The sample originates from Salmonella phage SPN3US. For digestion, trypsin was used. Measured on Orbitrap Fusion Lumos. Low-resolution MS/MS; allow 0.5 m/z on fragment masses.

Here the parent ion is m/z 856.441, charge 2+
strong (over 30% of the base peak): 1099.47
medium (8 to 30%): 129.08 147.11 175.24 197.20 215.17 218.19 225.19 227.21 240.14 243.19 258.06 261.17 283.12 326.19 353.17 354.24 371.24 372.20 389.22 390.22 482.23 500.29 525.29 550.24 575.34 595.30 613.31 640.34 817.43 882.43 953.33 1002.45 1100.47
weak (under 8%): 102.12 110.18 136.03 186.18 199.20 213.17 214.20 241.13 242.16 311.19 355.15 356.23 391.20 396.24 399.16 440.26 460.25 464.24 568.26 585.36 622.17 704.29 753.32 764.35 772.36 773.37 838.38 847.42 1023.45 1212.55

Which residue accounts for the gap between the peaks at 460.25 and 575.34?
The residue matching the gap of 115.09 is aspartate (D), residue mass 115.03.

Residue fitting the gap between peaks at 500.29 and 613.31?
The gap equals 113.02 and corresponds to leucine or isoleucine (L/I), which has a residue mass of 113.08.

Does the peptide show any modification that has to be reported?
No.

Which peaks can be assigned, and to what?
102.12 a(1)+; 129.08 y(1)-H2O+; 147.11 y(1)+; 215.17 a(2)+; 218.19 y(2)+; 225.19 b(2)-H2O+; 243.19 b(2)+; 354.24 b(3)-H2O+; 355.15 b(3)-H2O+ M+1; 460.25 y(4)+; 482.23 b(4)-H2O+; 500.29 b(4)+; 550.24 y(10)++; 575.34 y(5)+; 585.36 a(5)+; 595.30 b(5)-H2O+; 613.31 b(5)+; 704.29 y(6)+; 817.43 y(7)+; 847.42 precursor-H2O++; 1002.45 y(9)+; 1099.47 y(10)+; 1100.47 y(10)+ M+1; 1212.55 y(11)+

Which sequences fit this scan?
ELEQLPGQLEDLEAK
Confidence: 99%

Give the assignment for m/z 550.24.
For m/z 550.24, the assignment is y(10)++: the last 10 residues (PGQLEDLEAK), charge 2+.